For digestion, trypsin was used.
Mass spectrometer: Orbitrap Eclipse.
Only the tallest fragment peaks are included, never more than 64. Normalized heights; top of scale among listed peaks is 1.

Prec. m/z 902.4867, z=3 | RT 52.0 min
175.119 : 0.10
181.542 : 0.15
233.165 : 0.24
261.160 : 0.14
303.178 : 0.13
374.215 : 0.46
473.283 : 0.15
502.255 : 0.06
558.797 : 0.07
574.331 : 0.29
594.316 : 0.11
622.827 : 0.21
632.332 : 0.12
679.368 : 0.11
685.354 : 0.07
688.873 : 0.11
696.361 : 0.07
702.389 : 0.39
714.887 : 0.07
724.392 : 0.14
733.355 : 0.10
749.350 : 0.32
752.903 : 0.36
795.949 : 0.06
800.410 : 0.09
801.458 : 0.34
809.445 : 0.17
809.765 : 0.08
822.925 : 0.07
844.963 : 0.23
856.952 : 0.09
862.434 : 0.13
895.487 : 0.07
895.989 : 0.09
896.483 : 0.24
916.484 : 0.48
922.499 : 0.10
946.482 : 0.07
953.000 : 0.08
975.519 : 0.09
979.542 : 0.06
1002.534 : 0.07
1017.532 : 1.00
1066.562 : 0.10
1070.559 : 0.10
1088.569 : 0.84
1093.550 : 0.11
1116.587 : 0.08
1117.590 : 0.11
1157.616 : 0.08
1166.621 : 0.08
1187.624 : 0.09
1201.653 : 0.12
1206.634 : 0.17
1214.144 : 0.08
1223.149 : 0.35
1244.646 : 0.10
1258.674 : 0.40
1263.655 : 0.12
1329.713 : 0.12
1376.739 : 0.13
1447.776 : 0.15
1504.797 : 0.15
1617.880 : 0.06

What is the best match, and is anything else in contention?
{"IFPMGDRLYIGLAGLATDVQTVAQR": "very high, 99%"}

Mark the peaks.
175.119 (y1); 233.165 (a2); 261.160 (b2); 303.178 (y2); 374.215 (y3); 473.283 (y4); 574.331 (y5); 632.332 (b11 2+); 688.873 (b12 2+); 702.389 (y6); 724.392 (b13 2+); 752.903 (b14 2+); 801.458 (y7); 809.445 (b15 2+); 844.963 (b16 2+); 895.487 (b17 2+); 895.989 (b17 2+ iso1); 896.483 (parent-H2O 3+); 916.484 (y8); 953.000 (b18 2+); 1002.534 (b19 2+); 1017.532 (y9); 1066.562 (b20 2+); 1070.559 (y10-H2O); 1088.569 (y10); 1093.550 (b9); 1157.616 (b22-H2O 2+); 1166.621 (b22 2+); 1201.653 (y11); 1206.634 (b10); 1214.144 (y23-H2O 2+); 1223.149 (y23 2+); 1258.674 (y12); 1263.655 (b11); 1329.713 (y13); 1376.739 (b12); 1447.776 (b13); 1504.797 (b14); 1617.880 (b15)

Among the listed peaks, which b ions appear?
b2, b9, b10, b11, b12, b13, b14, b15, b16, b17, b18, b19, b20 and b22.

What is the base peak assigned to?
Peak at m/z 1017.532, assigned y9: the last 9 residues (TDVQTVAQR), charge 1+.

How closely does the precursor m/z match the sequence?
Calc. m/z 902.4863, error +0.4 ppm.